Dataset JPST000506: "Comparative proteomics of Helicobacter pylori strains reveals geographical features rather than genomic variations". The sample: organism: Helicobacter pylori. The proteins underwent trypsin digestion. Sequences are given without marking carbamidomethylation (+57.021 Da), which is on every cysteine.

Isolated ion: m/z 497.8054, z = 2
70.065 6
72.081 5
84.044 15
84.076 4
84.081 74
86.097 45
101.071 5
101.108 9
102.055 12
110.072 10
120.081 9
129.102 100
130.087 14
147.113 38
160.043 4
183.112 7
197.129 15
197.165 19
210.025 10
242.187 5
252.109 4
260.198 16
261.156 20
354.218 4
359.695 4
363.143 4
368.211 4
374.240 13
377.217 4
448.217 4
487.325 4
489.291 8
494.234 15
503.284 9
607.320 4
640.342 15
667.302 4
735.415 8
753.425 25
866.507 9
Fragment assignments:
129.102: y1-H2O
84.081: immonium K-NH3
86.097: immonium L/I
147.113: y1
753.425: y6
260.198: y2
84.044: immonium E-H2O
640.342: y5
494.234: internal IHNE
130.087: y1-NH3
102.055: immonium E
110.072: immonium H
101.108: a1
503.284: y4
866.507: y7
735.415: b6
489.291: precursor-NH3++
242.187: b2
377.217: y6++
368.211: b6++
359.695: b6-NH3++
Candidates, best first:
  KIIHNEIK (99%)
PTMs: none | Molecular formula: C45H79N13O12 | Monoisotopic mass: 993.5971 Da | Precursor error: -0.9 ppm | Explained intensity: 75% | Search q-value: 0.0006 | Measured neutral mass: 993.596 Da | Order taken from the database: N5-E6